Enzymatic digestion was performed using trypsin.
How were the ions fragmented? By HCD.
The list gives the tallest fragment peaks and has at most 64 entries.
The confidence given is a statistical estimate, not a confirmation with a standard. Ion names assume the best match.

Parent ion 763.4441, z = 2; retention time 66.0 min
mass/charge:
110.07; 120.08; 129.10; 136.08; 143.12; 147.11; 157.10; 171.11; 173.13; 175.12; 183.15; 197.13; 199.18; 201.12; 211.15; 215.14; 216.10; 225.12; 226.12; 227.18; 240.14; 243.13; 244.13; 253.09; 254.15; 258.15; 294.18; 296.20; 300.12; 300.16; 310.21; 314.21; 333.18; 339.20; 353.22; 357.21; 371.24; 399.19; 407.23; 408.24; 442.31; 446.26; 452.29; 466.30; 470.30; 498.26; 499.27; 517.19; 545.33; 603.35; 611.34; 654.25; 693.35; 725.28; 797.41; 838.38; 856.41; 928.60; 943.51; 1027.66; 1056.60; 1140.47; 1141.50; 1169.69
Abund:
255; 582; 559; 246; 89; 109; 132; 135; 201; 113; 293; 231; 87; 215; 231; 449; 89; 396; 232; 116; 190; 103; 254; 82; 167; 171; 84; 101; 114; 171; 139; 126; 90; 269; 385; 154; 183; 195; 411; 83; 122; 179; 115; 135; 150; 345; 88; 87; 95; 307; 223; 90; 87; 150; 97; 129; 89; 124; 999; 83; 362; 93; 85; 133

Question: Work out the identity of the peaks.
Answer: 943.51 -> y9, 129.10 -> a2, 1056.60 -> y10, 498.26 -> int(PSDVV), 339.20 -> b4-H2O, 244.13 -> b3, 226.12 -> b3-H2O, 611.34 -> int(PSDVVI), 399.19 -> int(PSDV), 446.26 -> y4, 300.16 -> int(IAD), 357.21 -> b4, 470.30 -> b5, 1169.69 -> y11, 157.10 -> b2, 314.21 -> int(SLL), 442.31 -> a5, 452.29 -> b5-H2O, 300.12 -> int(PSD), 147.11 -> y1, 296.20 -> int(SLL-H2O), 545.33 -> y5, 333.18 -> y3

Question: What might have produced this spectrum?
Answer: GVSLLLPSDVVIADK, secure, 99%